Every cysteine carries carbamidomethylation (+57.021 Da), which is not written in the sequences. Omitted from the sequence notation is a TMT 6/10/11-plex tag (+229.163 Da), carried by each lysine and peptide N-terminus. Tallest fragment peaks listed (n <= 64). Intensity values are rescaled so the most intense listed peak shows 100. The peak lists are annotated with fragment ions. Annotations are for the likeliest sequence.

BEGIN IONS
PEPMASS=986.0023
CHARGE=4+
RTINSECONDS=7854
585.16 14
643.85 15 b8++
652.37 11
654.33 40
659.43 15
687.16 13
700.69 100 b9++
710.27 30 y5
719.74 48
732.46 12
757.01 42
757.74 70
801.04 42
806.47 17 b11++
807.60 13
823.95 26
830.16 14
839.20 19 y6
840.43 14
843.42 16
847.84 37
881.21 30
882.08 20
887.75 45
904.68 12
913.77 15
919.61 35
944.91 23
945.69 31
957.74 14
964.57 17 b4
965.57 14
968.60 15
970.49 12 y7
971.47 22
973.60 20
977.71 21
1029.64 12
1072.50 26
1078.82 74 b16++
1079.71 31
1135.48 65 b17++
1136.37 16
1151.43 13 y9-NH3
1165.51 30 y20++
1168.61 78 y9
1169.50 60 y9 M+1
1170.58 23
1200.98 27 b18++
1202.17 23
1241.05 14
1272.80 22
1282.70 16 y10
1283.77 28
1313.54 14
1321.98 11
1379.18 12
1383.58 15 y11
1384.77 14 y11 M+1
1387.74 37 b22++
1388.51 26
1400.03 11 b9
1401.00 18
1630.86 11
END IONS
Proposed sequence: IYTKPPGAIPDYNAPVIMSATNPTMENFCNR
Posterior probability: 0.99
Formula: C169[13C]8H276N42[15N]2O51S3 | Theoretical neutral mass: 3939.9727 Da | Error: +1.9 ppm | Share of listed intensity explained: 39% | Backbone bonds with an ion: 13 of 30 | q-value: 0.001 | Measured neutral mass: 3939.980 Da | Residues whose order the peaks leave open: I1-K4, P5-A8, P10-D11, Y12-V16, S19-A20, P23-T24, N27-R31

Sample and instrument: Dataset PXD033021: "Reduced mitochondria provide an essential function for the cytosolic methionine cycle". Material from Paratrimastix pyriformis was analysed. The sample: material: cells; tmt channels: differential centrifugation subcellular fractions (LOPIT). Digested with trypsin. Data were collected with CID fragmentation on Orbitrap Fusion. Fragment masses are of low resolution, good to about 0.5 m/z.